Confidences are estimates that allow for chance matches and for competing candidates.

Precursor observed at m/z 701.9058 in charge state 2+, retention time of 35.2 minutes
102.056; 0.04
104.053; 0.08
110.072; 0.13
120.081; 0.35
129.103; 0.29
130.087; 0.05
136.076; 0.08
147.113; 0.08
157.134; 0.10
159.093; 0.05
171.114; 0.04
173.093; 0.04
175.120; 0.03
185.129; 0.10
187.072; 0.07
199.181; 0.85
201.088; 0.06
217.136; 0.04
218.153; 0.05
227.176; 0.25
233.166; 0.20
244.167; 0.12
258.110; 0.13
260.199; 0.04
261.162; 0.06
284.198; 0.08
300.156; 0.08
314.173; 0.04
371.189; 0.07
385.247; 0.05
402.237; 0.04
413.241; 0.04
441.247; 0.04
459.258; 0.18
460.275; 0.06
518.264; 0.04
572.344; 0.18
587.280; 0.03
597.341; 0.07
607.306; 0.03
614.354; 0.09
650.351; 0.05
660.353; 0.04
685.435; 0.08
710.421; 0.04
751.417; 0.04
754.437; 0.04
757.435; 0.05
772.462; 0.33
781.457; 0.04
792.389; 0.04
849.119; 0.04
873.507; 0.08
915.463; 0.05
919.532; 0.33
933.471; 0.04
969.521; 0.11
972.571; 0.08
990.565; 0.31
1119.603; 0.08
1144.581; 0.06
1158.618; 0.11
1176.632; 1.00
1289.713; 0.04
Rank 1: LIGEAFSIIGGTPK - 0.99
Modifications: none | Mass error: +7.3 ppm | Bonds covered: 11 of 13 | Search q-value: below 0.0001 | From protein: Solute-binding protein family 3/N-terminal domain-containing protein (DVU_2662, Q728E1) | Residues: 59-72 | Taxon: Nitratidesulfovibrio vulgaris | Neutral mass: 1401.797 Da | Order not shown by the fragments: S7-I8, G11-T12
Peak annotations:
147.113: y1 +K
244.167: y2 +P
402.237: y4 +GT
459.258: y5 +G
572.344: y6 +I
772.462: y8 +SI
919.532: y9 +F
990.565: y10 +A
1119.603: y11 +E
1176.632: y12 +G
1289.713: y13 +I
227.176: b2 +LI
284.198: b3 +G
413.241: b4 +E
129.103: y1-H2O
130.087: y1-NH3
441.247: y5-H2O
1158.618: y12-H2O
199.181: a2
385.247: a4
171.114: IG internal
173.093: EA-CO internal
187.072: GE internal
201.088: EA internal
258.110: GEA internal
300.156: IGE internal
102.056: imm(E)
120.081: imm(F)

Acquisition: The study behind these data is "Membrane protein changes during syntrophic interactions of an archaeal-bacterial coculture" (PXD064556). Organisms in this study: Nitratidesulfovibrio vulgaris str. Hildenborough and Methanococcus maripaludis S2. Sample details: material: whole cells; medium: CCMA medium, anaerobic, 37 °C; time: stationary phase. Proteins were subjected to digestion with trypsin. Tandem mass spectra were obtained on Orbitrap Exploris 480 by means of HCD fragmentation.